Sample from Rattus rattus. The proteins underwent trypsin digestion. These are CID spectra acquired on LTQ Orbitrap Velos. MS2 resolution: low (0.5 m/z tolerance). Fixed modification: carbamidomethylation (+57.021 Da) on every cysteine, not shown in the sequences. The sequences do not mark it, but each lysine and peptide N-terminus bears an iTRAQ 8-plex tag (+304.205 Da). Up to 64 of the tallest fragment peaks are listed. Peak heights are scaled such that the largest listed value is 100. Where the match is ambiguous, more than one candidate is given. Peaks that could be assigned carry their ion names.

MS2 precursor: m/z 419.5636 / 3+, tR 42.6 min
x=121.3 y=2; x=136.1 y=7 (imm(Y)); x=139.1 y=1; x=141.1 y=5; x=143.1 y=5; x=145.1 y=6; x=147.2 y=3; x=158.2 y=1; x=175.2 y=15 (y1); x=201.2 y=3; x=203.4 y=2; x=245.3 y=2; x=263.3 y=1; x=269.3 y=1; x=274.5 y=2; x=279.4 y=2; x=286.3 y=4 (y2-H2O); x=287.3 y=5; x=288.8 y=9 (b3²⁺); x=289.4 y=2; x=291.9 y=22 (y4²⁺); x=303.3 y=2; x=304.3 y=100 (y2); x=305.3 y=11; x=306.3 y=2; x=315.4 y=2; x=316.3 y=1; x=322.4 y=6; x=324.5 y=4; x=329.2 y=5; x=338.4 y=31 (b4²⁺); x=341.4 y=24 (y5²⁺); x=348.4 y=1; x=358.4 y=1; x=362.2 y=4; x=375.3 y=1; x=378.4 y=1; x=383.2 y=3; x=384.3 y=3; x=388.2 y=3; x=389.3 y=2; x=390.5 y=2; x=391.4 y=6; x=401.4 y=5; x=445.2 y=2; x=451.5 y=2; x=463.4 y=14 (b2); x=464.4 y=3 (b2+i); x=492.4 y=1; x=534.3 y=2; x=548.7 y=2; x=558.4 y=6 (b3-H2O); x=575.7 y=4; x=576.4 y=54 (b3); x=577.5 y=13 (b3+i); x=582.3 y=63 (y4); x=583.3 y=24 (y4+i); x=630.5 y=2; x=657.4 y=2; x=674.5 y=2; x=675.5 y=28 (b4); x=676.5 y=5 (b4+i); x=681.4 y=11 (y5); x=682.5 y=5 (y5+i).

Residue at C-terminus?
Arginine (R).

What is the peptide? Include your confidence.
TGLVYDER
Chance of being right: 0.98

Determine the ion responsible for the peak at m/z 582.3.
m/z 582.3 is labelled y4, which refers to the last 4 residues (YDER), charge 1+.

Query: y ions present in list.
y1, y2, y4 and y5.